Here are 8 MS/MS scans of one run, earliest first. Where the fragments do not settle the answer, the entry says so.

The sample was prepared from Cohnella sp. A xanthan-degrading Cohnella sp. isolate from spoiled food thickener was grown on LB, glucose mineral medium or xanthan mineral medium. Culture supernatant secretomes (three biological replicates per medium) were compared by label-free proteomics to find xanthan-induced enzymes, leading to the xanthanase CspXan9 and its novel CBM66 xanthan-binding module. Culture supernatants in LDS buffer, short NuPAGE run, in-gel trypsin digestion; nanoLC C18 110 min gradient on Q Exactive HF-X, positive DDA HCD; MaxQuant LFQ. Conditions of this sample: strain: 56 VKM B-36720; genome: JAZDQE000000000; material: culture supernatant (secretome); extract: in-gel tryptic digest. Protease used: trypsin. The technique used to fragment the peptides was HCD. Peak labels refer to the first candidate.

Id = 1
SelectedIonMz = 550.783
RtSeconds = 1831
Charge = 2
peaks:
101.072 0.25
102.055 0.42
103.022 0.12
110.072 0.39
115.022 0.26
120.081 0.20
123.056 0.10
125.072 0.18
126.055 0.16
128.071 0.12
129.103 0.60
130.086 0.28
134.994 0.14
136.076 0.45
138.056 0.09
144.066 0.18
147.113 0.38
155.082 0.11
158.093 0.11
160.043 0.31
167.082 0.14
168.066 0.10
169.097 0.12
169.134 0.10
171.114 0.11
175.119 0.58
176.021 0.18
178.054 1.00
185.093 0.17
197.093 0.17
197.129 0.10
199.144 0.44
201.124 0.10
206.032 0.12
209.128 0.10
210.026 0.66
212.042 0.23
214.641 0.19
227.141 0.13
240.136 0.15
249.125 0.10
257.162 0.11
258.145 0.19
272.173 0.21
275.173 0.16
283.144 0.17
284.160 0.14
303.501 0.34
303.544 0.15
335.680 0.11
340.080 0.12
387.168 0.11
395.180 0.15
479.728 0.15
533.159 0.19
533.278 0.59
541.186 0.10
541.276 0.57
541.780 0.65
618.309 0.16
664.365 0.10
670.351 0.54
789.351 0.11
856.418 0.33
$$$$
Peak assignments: no ion series assigned
Shortlist: none found

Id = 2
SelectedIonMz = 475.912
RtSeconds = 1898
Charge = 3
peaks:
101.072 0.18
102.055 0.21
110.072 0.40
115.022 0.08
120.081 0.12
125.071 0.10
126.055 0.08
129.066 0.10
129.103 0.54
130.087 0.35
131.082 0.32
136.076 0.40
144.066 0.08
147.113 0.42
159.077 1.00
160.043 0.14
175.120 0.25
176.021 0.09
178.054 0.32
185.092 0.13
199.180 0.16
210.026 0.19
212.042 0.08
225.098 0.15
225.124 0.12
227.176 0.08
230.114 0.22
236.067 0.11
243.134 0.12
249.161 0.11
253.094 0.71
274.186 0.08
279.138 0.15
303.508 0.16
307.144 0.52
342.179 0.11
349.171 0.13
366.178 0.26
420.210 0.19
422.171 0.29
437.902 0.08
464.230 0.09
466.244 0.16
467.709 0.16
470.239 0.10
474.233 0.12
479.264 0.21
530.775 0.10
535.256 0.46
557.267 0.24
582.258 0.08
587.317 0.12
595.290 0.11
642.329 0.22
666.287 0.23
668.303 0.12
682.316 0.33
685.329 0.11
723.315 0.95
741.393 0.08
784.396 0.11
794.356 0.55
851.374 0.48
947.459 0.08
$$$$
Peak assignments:
- 110.072: immonium H
- 175.120: y1+
- 225.098: a2+
- 253.094: b2+
- 366.178: b3+
- 464.230: y4+
- 470.239: parent-NH3+++
- 474.233: y9++
- 479.264: b4+
- 530.775: y10++
- 535.256: y5+
- 587.317: y11++
- 947.459: y9+
Shortlist:
1) DHIIISDPATGMR [likely, 75%]
2) other [unlikely, 25%]
Further peaks fit a co-eluting peptide: TGAGMLDC(cam)K/2 at m/z 476.72, with y1+ 147.113, b2+ 159.077, b3+ 230.114, y2+ 307.144, y3+ 422.171, y6+ 723.315, y7+ 794.356, y8+ 851.374

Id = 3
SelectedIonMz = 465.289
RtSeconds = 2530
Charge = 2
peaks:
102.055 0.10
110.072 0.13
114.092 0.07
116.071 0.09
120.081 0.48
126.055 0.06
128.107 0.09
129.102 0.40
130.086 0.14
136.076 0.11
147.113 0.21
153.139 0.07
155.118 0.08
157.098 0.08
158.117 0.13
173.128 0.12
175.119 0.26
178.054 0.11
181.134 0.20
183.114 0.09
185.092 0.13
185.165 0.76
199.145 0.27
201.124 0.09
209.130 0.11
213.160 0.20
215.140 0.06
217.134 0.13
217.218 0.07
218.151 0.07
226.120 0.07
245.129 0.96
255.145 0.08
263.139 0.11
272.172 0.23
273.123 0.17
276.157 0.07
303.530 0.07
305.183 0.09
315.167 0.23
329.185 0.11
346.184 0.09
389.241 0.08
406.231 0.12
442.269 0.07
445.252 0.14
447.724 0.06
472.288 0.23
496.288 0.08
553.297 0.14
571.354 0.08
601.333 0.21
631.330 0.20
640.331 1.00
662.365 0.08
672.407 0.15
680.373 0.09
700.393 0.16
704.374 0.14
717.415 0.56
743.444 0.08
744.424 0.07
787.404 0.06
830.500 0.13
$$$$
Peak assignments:
- 102.055: immonium E
- 129.102: y1-H2O+
- 130.086: y1-NH3+
- 147.113: y1+
- 185.165: a2+
- 213.160: b2+
- 276.157: y2+
- 329.185: int INT
- 389.241: y3+
- 442.269: int INTL
- 700.393: y6-NH3+
- 717.415: y6+
- 830.500: y7+
Shortlist:
1) VINTLLEK [likely, 80%]
2) other [unlikely, 20%]

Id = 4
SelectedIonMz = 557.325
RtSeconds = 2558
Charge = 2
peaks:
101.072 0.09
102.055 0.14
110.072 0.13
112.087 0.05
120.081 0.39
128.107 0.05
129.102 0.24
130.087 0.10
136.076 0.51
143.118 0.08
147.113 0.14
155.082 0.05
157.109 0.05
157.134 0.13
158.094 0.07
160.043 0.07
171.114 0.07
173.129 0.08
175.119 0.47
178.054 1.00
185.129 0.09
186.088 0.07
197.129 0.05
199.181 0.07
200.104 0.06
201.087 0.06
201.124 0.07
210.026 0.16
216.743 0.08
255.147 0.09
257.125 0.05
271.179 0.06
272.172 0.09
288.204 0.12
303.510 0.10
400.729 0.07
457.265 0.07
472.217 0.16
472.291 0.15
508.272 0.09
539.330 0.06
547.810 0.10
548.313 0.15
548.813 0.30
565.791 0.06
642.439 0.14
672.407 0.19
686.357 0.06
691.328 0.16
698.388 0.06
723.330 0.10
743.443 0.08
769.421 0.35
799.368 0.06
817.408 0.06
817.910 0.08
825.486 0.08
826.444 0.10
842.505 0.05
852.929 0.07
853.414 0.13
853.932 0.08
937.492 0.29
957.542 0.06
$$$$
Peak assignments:
- 101.072: immonium Q
- 102.055: immonium E
- 112.087: immonium R-NH3
- 157.109: y1-H2O+
- 158.094: y1-NH3+
- 175.119: y1+
- 271.179: y2-NH3+
- 288.204: y2+
- 472.217: b4+
- 548.313: parent-H2O++
- 548.813: parent-NH3++
- 642.439: y5+
- 698.388: b6+
- 826.444: b7+
- 957.542: y8+
Shortlist:
1) RAEDILQIR [likely, 75%]
2) other [unlikely, 25%]

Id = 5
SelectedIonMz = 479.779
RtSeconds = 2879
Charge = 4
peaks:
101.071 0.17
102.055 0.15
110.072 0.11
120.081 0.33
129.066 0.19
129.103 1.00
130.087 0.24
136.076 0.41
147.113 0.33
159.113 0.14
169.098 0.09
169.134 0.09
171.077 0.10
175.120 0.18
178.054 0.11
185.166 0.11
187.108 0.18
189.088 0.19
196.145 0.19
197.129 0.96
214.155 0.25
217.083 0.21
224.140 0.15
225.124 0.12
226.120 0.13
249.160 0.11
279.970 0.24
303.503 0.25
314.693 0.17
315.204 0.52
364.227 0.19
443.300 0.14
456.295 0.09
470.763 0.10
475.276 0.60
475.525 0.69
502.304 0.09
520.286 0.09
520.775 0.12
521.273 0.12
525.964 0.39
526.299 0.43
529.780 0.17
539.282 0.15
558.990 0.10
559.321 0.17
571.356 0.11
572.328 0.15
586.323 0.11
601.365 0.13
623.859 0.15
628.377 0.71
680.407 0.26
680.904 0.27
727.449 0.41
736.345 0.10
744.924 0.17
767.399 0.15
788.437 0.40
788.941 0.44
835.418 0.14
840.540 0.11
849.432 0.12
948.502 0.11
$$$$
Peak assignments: no ion series assigned
Shortlist: unassigned

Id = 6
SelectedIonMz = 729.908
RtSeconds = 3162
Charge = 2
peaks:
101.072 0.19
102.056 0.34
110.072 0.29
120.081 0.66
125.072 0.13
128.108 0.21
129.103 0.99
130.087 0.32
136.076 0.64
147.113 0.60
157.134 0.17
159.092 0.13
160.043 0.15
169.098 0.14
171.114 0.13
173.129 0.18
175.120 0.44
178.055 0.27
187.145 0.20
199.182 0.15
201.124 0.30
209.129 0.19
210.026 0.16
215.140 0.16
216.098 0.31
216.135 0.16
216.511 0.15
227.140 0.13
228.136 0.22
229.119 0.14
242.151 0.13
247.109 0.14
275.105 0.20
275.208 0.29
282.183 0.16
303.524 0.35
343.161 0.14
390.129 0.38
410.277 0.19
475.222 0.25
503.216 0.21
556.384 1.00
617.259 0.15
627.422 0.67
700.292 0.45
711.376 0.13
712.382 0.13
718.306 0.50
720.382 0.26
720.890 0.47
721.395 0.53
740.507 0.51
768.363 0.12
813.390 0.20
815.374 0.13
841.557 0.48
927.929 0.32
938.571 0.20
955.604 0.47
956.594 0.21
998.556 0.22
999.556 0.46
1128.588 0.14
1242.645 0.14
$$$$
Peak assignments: no ion series assigned
Shortlist: no peptide assigned

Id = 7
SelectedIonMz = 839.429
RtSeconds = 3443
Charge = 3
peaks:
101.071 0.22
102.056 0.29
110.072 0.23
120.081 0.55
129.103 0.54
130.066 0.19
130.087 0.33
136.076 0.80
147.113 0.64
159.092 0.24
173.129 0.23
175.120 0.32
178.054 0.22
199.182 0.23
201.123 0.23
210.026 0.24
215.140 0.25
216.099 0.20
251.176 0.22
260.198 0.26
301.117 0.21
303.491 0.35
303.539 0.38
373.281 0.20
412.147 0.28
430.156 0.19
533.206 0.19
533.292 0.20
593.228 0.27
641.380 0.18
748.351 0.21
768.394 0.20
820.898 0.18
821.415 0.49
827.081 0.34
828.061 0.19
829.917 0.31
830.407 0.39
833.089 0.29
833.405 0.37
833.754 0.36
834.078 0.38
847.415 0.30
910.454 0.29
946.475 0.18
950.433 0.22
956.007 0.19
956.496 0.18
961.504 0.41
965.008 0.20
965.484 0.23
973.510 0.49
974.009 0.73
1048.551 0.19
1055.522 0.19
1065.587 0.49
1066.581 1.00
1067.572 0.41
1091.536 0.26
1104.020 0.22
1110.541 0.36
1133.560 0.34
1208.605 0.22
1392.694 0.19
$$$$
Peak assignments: no ion series assigned
Shortlist: not identified

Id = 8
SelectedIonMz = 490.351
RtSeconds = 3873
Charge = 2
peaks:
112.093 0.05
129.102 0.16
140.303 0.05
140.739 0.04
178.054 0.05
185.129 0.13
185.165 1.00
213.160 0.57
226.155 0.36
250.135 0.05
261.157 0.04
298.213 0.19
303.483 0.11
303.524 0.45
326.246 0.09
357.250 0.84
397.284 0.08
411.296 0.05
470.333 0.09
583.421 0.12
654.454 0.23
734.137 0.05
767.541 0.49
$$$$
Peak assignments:
- 185.129: int LA
- 185.165: a2+
- 213.160: b2+
- 226.155: int PK
- 298.213: int LAL
- 326.246: b3+
- 357.250: y3+
- 397.284: b4+
- 411.296: int LALL
- 470.333: y4+
- 583.421: y5+
- 654.454: y6+
- 767.541: y7+
Shortlist:
1) LVLALLPKL [probable, 90%]